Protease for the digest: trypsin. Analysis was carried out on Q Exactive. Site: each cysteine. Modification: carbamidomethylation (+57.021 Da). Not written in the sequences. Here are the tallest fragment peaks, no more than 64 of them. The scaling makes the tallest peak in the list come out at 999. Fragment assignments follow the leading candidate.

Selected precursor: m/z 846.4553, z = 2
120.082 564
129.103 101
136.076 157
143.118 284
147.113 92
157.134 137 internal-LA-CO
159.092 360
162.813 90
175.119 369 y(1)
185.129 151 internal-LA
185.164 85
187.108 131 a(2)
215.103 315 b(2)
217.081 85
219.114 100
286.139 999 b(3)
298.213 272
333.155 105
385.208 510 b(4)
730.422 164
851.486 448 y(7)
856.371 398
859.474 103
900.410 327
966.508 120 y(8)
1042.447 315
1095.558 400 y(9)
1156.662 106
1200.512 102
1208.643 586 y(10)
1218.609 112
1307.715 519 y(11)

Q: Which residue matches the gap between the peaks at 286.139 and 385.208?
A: Subtraction gives 99.069, which matches the residue mass of valine (V) (99.068).

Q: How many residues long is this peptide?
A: Its length is 15 residues.

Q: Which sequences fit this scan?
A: DVAVVIEDHVQLAQR - very strong
Likely co-fragmented peptide: RGEDEALEFTTSSAWGASYESDK [z=3] - y(1) 147.113, y(8) 856.371, b(8) 900.410, y(9) 1042.447, y(11) 1200.512